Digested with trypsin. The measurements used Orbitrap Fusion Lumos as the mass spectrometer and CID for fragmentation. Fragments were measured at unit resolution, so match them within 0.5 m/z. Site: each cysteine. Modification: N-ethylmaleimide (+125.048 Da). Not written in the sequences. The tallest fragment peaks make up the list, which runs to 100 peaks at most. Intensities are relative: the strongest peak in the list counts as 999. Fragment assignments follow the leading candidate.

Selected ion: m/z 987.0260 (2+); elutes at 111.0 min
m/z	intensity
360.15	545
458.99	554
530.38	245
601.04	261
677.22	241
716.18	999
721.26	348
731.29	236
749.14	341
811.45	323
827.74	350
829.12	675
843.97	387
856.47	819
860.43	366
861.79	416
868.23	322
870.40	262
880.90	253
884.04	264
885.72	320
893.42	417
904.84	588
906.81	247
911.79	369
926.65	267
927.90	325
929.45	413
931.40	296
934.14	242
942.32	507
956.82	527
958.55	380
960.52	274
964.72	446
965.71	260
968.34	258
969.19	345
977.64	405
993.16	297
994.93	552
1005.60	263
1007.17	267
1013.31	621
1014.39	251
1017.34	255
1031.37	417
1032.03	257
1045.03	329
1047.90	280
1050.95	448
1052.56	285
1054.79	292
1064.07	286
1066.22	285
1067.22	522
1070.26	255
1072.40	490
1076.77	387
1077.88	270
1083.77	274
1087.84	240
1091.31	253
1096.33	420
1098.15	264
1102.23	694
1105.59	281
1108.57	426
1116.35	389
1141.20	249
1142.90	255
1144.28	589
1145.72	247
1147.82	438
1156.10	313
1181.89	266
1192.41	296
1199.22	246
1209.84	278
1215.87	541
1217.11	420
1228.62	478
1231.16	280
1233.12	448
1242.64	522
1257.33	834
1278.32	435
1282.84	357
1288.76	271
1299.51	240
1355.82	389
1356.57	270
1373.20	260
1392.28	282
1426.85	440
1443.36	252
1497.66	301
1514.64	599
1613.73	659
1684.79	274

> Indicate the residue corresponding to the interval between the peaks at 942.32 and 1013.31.
The gap is 70.99, which matches alanine (A), residue mass 71.04.

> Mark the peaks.
360.15: y3; 458.99: y4; 716.18: y7; 829.12: y8; 942.32: y9; 1013.31: y10; 1141.20: y11; 1242.64: y12; 1355.82: y13; 1426.85: y14; 731.29: b7; 960.52: b9; 1031.37: b10; 1144.28: b11; 1257.33: b12; 1514.64: b15; 1613.73: b16; 1684.79: b17; 601.04: b6-NH3 or y6; 977.64: prec-H2O 2+; 1014.39: y10 isotope

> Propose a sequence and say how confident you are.
NADFVALTQAILDAAVANR, probability 0.99

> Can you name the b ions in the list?
b7, b9, b10, b11, b12, b15, b16 and b17.

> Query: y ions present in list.
y3, y4, y7, y8, y9, y10, y11, y12, y13 and y14.

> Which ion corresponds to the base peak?
The m/z 716.18 peak is y7, meaning the last 7 residues (DAAVANR), charge 1+.

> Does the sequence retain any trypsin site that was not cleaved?
The peptide contains none.